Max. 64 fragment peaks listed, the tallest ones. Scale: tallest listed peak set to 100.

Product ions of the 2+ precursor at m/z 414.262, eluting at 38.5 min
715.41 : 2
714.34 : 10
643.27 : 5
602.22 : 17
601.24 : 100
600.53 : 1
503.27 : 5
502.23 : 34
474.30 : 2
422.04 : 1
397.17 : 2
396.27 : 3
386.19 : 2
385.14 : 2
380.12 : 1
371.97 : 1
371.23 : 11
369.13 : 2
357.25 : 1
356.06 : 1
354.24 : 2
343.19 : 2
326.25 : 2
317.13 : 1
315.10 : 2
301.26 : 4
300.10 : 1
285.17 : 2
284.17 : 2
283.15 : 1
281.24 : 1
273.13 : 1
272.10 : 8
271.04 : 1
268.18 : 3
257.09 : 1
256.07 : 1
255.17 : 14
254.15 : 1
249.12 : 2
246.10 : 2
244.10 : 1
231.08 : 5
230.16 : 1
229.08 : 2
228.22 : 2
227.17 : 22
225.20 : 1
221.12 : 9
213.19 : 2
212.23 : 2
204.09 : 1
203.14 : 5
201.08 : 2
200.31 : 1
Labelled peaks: 272.10 -> y2, 371.23 -> y3, 502.23 -> y4, 601.24 -> y5, 301.26 -> y5(2+), 714.34 -> y6, 227.17 -> b2, 326.25 -> b3, 255.17 -> y2-NH3, 503.27 -> y4 isotope, 602.22 -> y5 isotope, 715.41 -> y6 isotope
Candidate sequences:
1. LIVMVPR (0.99)
Mods: none
Theoretical neutral mass: 826.5099 Da
Share of listed intensity explained: 73%
Backbone bonds with an ion: 5 of 6
Protein's organism: Bacillus subtilis
Precursor neutral mass: 826.509 Da

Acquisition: Species: Bacillus subtilis subsp. subtilis NCIB 3610 = ATCC 6051 = DSM 10. Experimental condition: strain: NCIB 3610; material: pellicle biofilm cells; time: 28 h. The proteins were cleaved with trypsin. Fragmented by HCD. Fragment masses are of low resolution, good to about 0.5 m/z.